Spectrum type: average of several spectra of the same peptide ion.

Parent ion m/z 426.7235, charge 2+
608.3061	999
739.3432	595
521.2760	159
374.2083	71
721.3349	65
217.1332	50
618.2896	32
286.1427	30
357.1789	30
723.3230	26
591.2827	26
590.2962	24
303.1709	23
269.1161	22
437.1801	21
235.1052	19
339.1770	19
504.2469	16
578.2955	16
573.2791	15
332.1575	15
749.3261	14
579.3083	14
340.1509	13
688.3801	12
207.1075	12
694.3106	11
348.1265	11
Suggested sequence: IMSFAQR
Confidence in the match: very strong, 99%
Lower-ranked matches: none found
Mods: none
Formula: C37H61N11O10S
Matched intensity: 91%
Bonds covered: 5 of 6
Peaks accounted for:
207.1075,internal-SF-CO
217.1332,a2
235.1052,internal-SF
286.1427,y2-NH3
303.1709,y2
332.1575,b3
357.1789,y3-NH3
374.2083,y3
437.1801,internal-MSFA
504.2469,y4-NH3
521.2760,y4
590.2962,y5-H2O
591.2827,y5-NH3
608.3061,y5
721.3349,y6-H2O
739.3432,y6

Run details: The material is from Zea mays. The peptide ions were fragmented by CID.